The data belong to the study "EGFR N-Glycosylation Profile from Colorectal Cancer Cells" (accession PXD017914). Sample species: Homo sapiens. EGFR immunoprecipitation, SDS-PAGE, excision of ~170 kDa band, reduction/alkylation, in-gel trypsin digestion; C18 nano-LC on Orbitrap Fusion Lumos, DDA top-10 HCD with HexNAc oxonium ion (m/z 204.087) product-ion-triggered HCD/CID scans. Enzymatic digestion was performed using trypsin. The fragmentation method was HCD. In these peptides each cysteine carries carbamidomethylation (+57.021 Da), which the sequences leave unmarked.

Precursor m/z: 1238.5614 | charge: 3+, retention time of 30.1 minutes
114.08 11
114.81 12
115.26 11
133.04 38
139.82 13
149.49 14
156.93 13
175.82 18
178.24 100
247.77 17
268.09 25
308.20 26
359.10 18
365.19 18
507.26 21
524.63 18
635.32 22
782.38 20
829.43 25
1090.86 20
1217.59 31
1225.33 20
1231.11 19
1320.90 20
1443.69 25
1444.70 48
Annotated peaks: 133.04 is immonium C(cam), 308.20 is int PPL, 359.10 is b3-H2O+, 507.26 is y4+, 635.32 is y6+, 782.38 is y7+, 1217.59 is y11+, 1443.69 is y13+
Sequences that fit:
* DTCPPLM[+15.9949]LYNPTTYQMDVNPEGKYSFGATCVK	outside chance
* DTCPPLMLYNPTTYQM[+15.9949]DVNPEGKYSFGATCVK	outside chance